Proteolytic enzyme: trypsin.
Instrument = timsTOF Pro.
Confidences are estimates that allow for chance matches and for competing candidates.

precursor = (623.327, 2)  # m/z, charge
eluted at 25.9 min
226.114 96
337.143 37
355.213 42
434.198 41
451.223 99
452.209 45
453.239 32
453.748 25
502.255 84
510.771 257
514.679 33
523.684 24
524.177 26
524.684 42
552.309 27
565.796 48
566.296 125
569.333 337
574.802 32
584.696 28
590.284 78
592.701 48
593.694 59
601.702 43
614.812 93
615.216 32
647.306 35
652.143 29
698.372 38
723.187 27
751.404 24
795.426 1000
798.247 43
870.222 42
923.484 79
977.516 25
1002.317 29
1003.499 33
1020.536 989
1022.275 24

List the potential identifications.
- PQPQPEPTPVR: 99%

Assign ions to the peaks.
795.426 = y7, 1020.536 = y9, 569.333 = y5, 510.771 = y9^2, 451.223 = b4, 226.114 = b2, 614.812 = precursor-NH3^2, 502.255 = y9-NH3^2, 923.484 = y8, 565.796 = y10-H2O^2, 452.209 = int. PQPE, 434.198 = b4-NH3, 698.372 = y6, 1003.499 = y9-NH3, 453.239 = y8-H2O^2, 574.802 = y10^2, 552.309 = y5-NH3

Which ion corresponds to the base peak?
Peak at m/z 795.426, assigned y7: the last 7 residues (PEPTPVR), charge 1+.

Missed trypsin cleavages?
None.